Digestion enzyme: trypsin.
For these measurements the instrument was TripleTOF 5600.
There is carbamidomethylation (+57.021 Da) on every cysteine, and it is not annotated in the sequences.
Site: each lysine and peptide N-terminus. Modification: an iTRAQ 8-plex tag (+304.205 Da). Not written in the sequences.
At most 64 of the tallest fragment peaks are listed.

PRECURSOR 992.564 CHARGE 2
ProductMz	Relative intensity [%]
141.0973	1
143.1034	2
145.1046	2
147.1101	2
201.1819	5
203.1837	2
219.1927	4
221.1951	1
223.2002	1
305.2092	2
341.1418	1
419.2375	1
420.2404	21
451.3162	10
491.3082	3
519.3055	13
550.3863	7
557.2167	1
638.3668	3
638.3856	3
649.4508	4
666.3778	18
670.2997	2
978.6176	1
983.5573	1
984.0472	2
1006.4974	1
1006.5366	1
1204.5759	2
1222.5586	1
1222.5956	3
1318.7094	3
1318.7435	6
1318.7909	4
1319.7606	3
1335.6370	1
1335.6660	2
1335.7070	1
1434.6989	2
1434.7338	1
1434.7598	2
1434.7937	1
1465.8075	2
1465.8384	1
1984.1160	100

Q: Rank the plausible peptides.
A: DVFPNESEIVVK
Probability: 99%

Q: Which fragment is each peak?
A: cleaved tag 305.2092 | internal PNE 341.1418 | b1 420.2404 | y1 451.3162 | a2 491.3082 | b2 519.3055 | y2 550.3863 | internal PNESE 557.2167 | a3 638.3856 | y3 649.4508 | b3 666.3778 | internal PNESEI 670.2997 | y6 978.6176 | parent-H2O(2+) 983.5573 | parent-NH3(2+) 984.0472 | b6 1006.4974 | b8-H2O 1204.5759 | b8 1222.5956 | y9 1318.7435 | b9 1335.6660 | b10 1434.7338 | y10 1465.8075 | parent 1984.1160

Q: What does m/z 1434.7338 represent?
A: At m/z 1434.7338: b10, corresponding to the first 10 residues (DVFPNESEIV), charge 1+.

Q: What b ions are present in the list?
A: b1, b2, b3, b6, b8, b9 and b10.

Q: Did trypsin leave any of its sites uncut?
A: No, none.

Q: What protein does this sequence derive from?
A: Succinate--CoA ligase [ADP-forming] subunit beta, mitochondrial (Ahy_A02g009260, A0A445EGP6), residues 64 to 75 (shared; other genes: 1).